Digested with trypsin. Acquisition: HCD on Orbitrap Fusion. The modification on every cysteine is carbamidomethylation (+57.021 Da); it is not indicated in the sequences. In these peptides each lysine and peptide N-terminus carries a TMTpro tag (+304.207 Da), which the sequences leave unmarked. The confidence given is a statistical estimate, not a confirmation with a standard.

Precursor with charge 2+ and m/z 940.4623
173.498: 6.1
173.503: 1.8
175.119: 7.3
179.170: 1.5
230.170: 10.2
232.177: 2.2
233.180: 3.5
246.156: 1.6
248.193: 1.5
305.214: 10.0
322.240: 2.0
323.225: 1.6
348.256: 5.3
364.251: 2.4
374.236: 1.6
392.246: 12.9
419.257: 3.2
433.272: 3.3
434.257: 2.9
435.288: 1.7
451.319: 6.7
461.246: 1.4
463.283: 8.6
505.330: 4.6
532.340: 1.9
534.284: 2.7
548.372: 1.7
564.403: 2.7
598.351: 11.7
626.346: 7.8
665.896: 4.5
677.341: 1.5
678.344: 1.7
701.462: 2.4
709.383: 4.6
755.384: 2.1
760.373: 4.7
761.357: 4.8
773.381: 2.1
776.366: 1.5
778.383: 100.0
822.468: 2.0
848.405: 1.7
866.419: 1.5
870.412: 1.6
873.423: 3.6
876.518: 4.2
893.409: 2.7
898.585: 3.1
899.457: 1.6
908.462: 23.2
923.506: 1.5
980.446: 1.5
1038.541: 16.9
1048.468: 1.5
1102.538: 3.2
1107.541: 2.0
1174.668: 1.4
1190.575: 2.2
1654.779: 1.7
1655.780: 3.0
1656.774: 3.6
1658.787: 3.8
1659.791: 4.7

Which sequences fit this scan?
SAYM[Oxidation]LTDPYGSQAR
Estimated probability: 0.99
Could also be: -

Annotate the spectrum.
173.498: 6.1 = ?
173.503: 1.8 = ?
175.119: 7.3 = y1
179.170: 1.5 = ?
230.170: 10.2 = ?
232.177: 2.2 = ?
233.180: 3.5 = ?
246.156: 1.6 = y2
248.193: 1.5 = ?
305.214: 10.0 = intact tag
322.240: 2.0 = ?
323.225: 1.6 = ?
348.256: 5.3 = ?
364.251: 2.4 = a1
374.236: 1.6 = ?
392.246: 12.9 = b1
419.257: 3.2 = ?
433.272: 3.3 = ?
434.257: 2.9 = ?
435.288: 1.7 = a2
451.319: 6.7 = ?
461.246: 1.4 = y4
463.283: 8.6 = b2
505.330: 4.6 = ?
532.340: 1.9 = ?
534.284: 2.7 = ?
548.372: 1.7 = ?
564.403: 2.7 = ?
598.351: 11.7 = a3
626.346: 7.8 = b3
665.896: 4.5 = ?
677.341: 1.5 = ?
678.344: 1.7 = ?
701.462: 2.4 = ?
709.383: 4.6 = b4-CH4SO
755.384: 2.1 = ?
760.373: 4.7 = y7-H2O
761.357: 4.8 = y7-NH3
773.381: 2.1 = b4
776.366: 1.5 = ?
778.383: 100.0 = y7
822.468: 2.0 = b5-CH4SO
848.405: 1.7 = ?
866.419: 1.5 = ?
870.412: 1.6 = ?
873.423: 3.6 = ?
876.518: 4.2 = ?
893.409: 2.7 = y8
898.585: 3.1 = ?
899.457: 1.6 = ?
908.462: 23.2 = precursor-CH4SO²⁺
923.506: 1.5 = ?
980.446: 1.5 = ?
1038.541: 16.9 = b7-CH4SO
1048.468: 1.5 = ?
1102.538: 3.2 = b7
1107.541: 2.0 = y10
1174.668: 1.4 = ?
1190.575: 2.2 = y11-CH4SO
1654.779: 1.7 = ?
1655.780: 3.0 = ?
1656.774: 3.6 = ?
1658.787: 3.8 = ?
1659.791: 4.7 = ?

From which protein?
Proline-rich transmembrane protein 3 (Prrt3, D3ZWQ0), residues 513 to 526.